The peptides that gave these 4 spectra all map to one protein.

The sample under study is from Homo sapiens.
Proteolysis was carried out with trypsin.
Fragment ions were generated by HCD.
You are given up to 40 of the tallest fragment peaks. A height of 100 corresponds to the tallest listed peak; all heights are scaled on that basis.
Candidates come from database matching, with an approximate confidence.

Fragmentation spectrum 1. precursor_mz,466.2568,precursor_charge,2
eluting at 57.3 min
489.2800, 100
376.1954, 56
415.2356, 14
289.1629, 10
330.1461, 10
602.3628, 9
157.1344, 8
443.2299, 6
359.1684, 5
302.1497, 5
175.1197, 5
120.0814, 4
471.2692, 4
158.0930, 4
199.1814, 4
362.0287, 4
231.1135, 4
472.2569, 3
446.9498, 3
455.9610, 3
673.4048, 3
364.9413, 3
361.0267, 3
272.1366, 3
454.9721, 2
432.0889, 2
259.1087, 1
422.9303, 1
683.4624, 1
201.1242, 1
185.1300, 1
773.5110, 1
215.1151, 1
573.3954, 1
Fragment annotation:
  175.12 y1
  289.16 y3
  376.20 y4
  489.28 y5
  602.36 y6
  673.40 y7
  259.11 b2
  330.15 b3
  443.23 b4
  158.09 y1-NH3
  215.12 y2-NH3
  272.14 y3-NH3
  359.17 y4-NH3
  471.27 y5-H2O
  472.26 y5-NH3
  231.11 a2
  302.15 a3
  415.24 a4
  157.13 int AI-CO
  185.13 int AI
  201.12 int LS
  120.08 imm(F)
Sequences that fit:
1) [Gln->pyro-Glu]-QFAILSGGR (99%)

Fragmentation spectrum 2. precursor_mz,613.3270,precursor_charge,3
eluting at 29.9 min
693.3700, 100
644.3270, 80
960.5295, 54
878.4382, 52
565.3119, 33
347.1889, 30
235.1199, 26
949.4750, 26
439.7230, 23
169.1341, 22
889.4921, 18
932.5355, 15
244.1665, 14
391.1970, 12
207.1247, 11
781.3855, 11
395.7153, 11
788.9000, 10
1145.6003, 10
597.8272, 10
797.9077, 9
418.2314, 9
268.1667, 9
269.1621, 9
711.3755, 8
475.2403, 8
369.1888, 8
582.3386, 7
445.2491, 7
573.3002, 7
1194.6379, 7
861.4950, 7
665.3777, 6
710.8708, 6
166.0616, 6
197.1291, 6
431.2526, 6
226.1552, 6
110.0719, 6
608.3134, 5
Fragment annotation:
  244.17 y2
  418.23 y4
  644.33 y6
  781.39 y7
  391.20 y7++
  878.44 y8
  439.72 y8++
  949.48 y9
  475.24 y9++
  1145.60 y11
  573.30 y11++
  369.19 b3
  565.31 b5
  693.37 b6
  347.19 b6++
  395.72 b7++
  889.49 b8
  445.25 b8++
  960.53 b9
  1194.64 b11
  597.83 b11++
  710.87 b13++
  797.91 b15++
  226.16 y2-H2O
  788.90 b15-H2O++
  665.38 a6
  861.50 a8
  932.54 a9
  169.13 int PV-CO
  197.13 int PV
  207.12 int PH-CO
  235.12 int PH
  268.17 int PVA
  110.07 imm(H)
  711.38 b13++ 13C
Sequences that fit:
1) [Gln->pyro-Glu]-QTRPVQPVAPHPESSPK (99%)

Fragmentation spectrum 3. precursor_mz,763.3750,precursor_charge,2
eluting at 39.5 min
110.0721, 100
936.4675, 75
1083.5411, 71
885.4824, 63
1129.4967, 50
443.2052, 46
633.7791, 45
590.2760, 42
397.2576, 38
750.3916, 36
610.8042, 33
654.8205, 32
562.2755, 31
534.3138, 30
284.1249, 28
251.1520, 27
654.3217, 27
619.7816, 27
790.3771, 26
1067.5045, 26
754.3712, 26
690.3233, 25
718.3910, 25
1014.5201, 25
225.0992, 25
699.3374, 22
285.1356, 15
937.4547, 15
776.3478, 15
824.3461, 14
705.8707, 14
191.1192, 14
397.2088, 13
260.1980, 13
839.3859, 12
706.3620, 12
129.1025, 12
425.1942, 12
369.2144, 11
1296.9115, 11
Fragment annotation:
  260.20 y2
  397.26 y3
  534.31 y4
  750.39 y6
  936.47 y7
  1083.54 y8
  610.80 y9++
  654.32 y10++
  443.21 b4
  590.28 b5
  776.35 b6
  1129.50 b9
  633.78 b10++
  690.32 b11++
  129.10 y1-H2O
  425.19 b4-H2O
  191.12 a2
  562.28 a5
  754.37 precursor-H2O++
  225.10 int SH
  251.15 int HL
  285.14 int HF
  110.07 imm(H)
  654.82 y10++ 13C
Sequences that fit:
1) AFSHFWSEHHLK (99%)

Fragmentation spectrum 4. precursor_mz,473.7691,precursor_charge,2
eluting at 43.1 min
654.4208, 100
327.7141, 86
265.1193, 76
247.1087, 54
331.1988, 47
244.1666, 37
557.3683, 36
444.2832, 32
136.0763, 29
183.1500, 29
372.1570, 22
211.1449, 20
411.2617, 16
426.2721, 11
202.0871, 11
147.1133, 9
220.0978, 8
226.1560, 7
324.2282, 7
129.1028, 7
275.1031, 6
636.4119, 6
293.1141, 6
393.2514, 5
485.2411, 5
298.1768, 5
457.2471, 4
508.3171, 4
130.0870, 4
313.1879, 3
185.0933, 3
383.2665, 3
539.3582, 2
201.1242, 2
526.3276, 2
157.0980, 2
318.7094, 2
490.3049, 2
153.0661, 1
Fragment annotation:
  147.11 y1
  244.17 y2
  331.20 y3
  444.28 y4
  557.37 y5
  654.42 y6
  327.71 y6++
  293.11 b2
  129.10 y1-H2O
  130.09 y1-NH3
  226.16 y2-H2O
  313.19 y3-H2O
  426.27 y4-H2O
  539.36 y5-H2O
  636.41 y6-H2O
  318.71 y6-H2O++
  275.10 b2-H2O
  372.16 b3-H2O
  485.24 b4-H2O
  265.12 a2
  157.10 int SP-CO
  183.15 int PL-CO
  185.09 int SP
  201.12 int LS
  211.14 int PL
  298.18 int LSP
  324.23 int PLL
  411.26 int PLLS
  508.32 int PLLSP
  136.08 imm(Y)
Sequences that fit:
1) EYPLLSPK (99%)

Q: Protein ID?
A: Probable guanine nucleotide exchange factor MCF2L2 (MCF2L2, Q86YR7).

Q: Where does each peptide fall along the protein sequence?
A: QFAILSGGR (48-56), AFSHFWSEHHLK (304-315), EYPLLSPK (477-484), QTRPVQPVAPHPESSPK (530-546).

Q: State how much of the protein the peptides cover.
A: The coverage comes to 46 of 1114 residues, or 4%.